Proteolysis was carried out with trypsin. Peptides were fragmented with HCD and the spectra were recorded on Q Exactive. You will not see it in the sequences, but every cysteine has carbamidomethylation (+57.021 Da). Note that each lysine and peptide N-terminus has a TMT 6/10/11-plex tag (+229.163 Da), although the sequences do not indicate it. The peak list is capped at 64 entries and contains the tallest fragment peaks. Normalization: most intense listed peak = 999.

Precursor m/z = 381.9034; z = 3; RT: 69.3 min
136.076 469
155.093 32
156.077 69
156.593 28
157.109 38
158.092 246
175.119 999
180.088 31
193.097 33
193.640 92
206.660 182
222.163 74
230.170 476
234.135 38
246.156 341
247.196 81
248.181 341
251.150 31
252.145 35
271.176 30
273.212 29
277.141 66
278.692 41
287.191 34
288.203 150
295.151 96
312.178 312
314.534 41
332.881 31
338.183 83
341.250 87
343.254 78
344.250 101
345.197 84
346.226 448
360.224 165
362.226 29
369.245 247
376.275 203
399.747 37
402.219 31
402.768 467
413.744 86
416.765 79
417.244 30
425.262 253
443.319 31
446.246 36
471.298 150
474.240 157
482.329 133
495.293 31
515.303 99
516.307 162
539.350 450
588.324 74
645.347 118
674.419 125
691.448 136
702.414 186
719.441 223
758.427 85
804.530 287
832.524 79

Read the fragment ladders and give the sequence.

Precursor m/z 381.9034 at 3+ works out to 1142.688 Da neutral mass.

y ions read from the C-terminal end; the starting point is water plus a proton (19.018):
y1 175.119: +156.101 = R
y2 312.178: +137.059 = H
y3 425.262: +113.084 = L/I
y4 588.324: +163.062 = Y
y5 645.347: +57.023 = G
y6 758.427: +113.080 = L/I
From the final y ion to the whole peptide (MH+): 385.27 = R with the terminal +229.16

b ladder from the N-terminus, baseline proton = 1.007:
b? 719.441: +718.434 = an open gap
b? 832.524: +113.083 = L/I
Delta mass, final b ion to full peptide (MH+ minus water): 293.16 = a mass that would fit H + R

The peptide matched here is RLGYIHR; its mass is calculated as 1142.688 Da. Caveat: nothing in these steps tells L from I.

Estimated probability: 0.99
Ions assigned: 175.119 -> y1, 312.178 -> y2, 156.593 -> y2++, 425.262 -> y3, 588.324 -> y4, 645.347 -> y5, 758.427 -> y6, 193.640 -> b1++, 278.692 -> b3++, 719.441 -> b4, 360.224 -> b4++, 832.524 -> b5, 416.765 -> b5++, 157.109 -> y1-H2O, 158.092 -> y1-NH3, 295.151 -> y2-NH3, 482.329 -> b2-NH3, 539.350 -> b3-NH3, 702.414 -> b4-NH3, 691.448 -> a4, 804.530 -> a5, 251.150 -> internal IH, 136.076 -> imm. Y, 230.170 -> tag ion